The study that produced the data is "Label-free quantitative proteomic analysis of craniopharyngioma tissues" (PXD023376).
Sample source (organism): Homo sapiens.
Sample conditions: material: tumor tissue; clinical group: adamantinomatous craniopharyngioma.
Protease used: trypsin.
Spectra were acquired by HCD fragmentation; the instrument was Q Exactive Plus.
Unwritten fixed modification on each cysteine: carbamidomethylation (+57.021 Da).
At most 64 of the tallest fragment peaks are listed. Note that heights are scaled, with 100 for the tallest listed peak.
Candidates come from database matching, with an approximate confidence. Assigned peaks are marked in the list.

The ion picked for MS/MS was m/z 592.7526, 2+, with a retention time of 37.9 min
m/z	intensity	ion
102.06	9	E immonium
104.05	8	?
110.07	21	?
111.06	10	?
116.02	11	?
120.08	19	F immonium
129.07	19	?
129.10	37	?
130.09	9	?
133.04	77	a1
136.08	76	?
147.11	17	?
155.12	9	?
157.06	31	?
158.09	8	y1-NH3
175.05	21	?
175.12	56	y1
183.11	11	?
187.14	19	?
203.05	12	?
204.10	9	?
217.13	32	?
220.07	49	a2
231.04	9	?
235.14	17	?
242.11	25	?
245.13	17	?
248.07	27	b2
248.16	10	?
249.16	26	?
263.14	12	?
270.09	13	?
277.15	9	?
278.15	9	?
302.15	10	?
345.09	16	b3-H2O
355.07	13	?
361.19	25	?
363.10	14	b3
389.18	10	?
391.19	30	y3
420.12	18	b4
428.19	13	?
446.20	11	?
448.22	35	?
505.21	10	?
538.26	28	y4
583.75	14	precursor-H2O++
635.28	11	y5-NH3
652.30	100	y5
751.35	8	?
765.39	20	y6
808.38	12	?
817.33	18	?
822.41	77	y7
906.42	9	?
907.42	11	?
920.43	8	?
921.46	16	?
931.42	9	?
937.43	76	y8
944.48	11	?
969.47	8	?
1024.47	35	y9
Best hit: CSDGINFSER
Estimated confidence: 99%
Other contenders: n/a
PTMs: only the fixed ones | Precursor mass error: -1.8 ppm | Intensity explained: 48% | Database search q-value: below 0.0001 | From protein: FRAS1-related extracellular matrix protein 2 (FREM2, Q5SZK8) | Protein positions: 1167-1176 | Observed mass: 1183.491 Da